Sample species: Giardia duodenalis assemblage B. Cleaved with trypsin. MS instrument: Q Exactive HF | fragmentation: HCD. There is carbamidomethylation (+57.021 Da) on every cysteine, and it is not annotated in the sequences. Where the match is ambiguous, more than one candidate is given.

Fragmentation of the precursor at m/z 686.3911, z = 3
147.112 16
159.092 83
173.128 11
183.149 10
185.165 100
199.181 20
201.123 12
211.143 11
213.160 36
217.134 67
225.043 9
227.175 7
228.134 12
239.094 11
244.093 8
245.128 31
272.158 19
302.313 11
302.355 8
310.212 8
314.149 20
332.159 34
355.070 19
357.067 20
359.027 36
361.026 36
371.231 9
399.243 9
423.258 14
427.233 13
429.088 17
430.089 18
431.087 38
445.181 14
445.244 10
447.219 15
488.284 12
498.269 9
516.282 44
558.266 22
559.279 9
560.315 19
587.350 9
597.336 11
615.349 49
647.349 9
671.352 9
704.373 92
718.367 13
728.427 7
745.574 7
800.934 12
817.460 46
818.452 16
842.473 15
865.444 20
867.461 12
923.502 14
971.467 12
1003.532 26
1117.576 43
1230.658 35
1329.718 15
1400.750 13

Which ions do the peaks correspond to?
y1 +K at 147.112 | y3 +YI at 423.258 | y4 +H at 560.315 | y5 +S at 647.349 | y6 +G at 704.373 | y7 +L at 817.460 | y8 +W at 1003.532 | y9 +N at 1117.576 | y10 +I at 1230.658 | y11 +V at 1329.718 | y12 +A at 1400.750 | y14(2+) +SL at 800.934 | b2 +LV at 213.160 | b3 +P at 310.212 | b7 at 728.427 | a2 at 185.165 | SL-CO internal at 173.128 | SL internal at 201.123 | PF-CO internal at 217.134 | IN internal at 228.134 | PF internal at 245.128 | SLA internal at 272.158 | PFS-H2O internal at 314.149 | PFS internal at 332.159 | GSHY internal at 445.181 | PFSL internal at 445.244 | PFSLA internal at 516.282 | PFSLAV internal at 615.349 | W immonium at 159.092

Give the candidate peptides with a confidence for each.
LVPFSLAVINWLGSHYIK - 0.99